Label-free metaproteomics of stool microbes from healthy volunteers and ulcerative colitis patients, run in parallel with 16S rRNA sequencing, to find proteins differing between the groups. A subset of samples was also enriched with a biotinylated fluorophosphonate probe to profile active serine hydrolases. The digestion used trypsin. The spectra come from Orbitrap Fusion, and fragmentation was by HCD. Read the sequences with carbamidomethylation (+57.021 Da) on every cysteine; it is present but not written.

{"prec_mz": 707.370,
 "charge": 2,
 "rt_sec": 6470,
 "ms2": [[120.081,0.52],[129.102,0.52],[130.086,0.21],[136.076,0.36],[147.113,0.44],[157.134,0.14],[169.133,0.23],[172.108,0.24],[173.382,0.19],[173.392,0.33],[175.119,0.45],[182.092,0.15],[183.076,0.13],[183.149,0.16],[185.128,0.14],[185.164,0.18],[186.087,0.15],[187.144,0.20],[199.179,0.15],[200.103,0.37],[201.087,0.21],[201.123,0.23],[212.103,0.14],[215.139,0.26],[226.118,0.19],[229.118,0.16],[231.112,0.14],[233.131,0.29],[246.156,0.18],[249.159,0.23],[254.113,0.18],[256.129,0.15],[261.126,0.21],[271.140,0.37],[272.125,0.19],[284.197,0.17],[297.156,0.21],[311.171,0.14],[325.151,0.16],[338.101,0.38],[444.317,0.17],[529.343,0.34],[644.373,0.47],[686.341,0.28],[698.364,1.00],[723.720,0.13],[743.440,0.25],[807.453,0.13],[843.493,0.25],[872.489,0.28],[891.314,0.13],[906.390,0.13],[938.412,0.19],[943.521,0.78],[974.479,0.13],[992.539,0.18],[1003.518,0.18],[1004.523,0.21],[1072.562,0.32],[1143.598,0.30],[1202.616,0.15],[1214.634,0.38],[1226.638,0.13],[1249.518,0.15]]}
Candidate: QAAAEAEVDALVAR
Chance of being right: 0.99
Molecular formula: C59H100N18O22 | Theoretical neutral mass: 1412.7260 Da | Intensity explained: 48% | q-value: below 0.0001
Interpreted peaks: {"y1 +R": 175.12, "y2 +A": 246.16, "y5 +ALV": 529.34, "y6 +D": 644.37, "y7 +V": 743.44, "y8 +E": 872.49, "y9 +A": 943.52, "y10 +E": 1072.56, "y11 +A": 1143.60, "y12 +A": 1214.63, "b2 +QA": 200.10, "b3 +A": 271.14, "b2-18": 182.09, "b2-17": 183.08, "b3-17": 254.11, "b4-17": 325.15, "b10-18": 938.41, "a2": 172.11, "precursor-18^2+": 698.36, "int(AL-28)": 157.13, "int(AL)": 185.13, "int(AE)": 201.09, "int(EV-28)": 201.12, "int(EV)": 229.12, "int(AAE)": 272.13, "int(ALV)": 284.20}